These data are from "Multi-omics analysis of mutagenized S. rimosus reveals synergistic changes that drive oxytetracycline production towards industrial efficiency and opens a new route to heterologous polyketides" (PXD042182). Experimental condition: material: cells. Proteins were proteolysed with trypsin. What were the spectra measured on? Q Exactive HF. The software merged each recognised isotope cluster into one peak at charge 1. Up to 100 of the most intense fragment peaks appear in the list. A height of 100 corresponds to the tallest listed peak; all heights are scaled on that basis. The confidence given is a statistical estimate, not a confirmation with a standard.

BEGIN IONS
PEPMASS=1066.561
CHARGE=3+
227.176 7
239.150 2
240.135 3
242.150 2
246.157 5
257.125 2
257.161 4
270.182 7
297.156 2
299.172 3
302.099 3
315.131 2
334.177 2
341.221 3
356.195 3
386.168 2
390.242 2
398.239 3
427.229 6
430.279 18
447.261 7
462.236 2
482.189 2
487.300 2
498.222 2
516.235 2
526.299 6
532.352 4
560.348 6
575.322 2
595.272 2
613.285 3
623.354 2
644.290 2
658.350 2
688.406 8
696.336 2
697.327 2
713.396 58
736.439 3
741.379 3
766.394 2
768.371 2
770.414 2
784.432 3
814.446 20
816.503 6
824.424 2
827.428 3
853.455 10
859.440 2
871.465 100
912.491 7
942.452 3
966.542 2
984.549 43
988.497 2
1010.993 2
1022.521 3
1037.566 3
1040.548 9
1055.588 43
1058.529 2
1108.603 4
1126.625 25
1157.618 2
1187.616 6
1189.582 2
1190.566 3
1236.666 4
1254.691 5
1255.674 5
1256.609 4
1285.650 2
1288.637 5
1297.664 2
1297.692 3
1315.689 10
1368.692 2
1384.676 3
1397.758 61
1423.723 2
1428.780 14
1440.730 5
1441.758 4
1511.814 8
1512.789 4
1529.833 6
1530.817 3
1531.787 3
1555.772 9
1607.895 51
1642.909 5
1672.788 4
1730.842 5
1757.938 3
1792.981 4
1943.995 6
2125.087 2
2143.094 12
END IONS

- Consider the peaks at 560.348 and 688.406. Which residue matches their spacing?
  Taking the difference yields 128.058, in agreement with glutamine (Q), residue mass 128.059.

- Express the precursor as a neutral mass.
  Mass (neutral) 3196.661 Da, computed as (m/z − 1.00728) × 3.

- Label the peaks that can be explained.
  y2: 246.157
y4: 430.279
y7: 713.396
y8: 814.446
y9: 871.465
y10: 984.549
y11: 1055.588
y12: 1126.625
y13: 1254.691
y16: 1555.772
b2: 227.176
b3: 390.242
b4: 447.261
b5: 560.348
b6: 688.406
b7: 816.503
b10: 1157.618
b12: 1315.689
b12 2+: 658.350
b13: 1428.780
b14: 1529.833
b15: 1642.909
b16: 1757.938
b18: 1943.995
b20: 2143.094
y9-H2O: 853.455
y9-H2O 2+: 427.229
y10-H2O: 966.542
y11-H2O: 1037.566
y12-H2O: 1108.603
y13-H2O: 1236.666
y15-NH3: 1423.723
b12-H2O: 1297.692
b14-H2O: 1511.814
b14-NH3: 1512.789
b20-H2O: 2125.087
a5: 532.352
int IQ: 242.150
int QK: 257.161
int GIQ: 299.172
int DEG: 302.099
int GEQ: 315.131
int LYG: 334.177
int GEQA: 386.168
int YGIQ: 462.236
int PDEGTI: 613.285

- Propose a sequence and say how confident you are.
  ILYGIQKPDEGTITLDGEQAALGTPADAIAR (99%)

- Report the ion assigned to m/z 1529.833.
  The ion b14 accounts for m/z 1529.833: the first 14 residues (ILYGIQKPDEGTIT), charge 1+.

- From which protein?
  Ribose import ATP-binding protein RbsA (rbsA2, A0ABY3Z1L1), residues 32 to 62.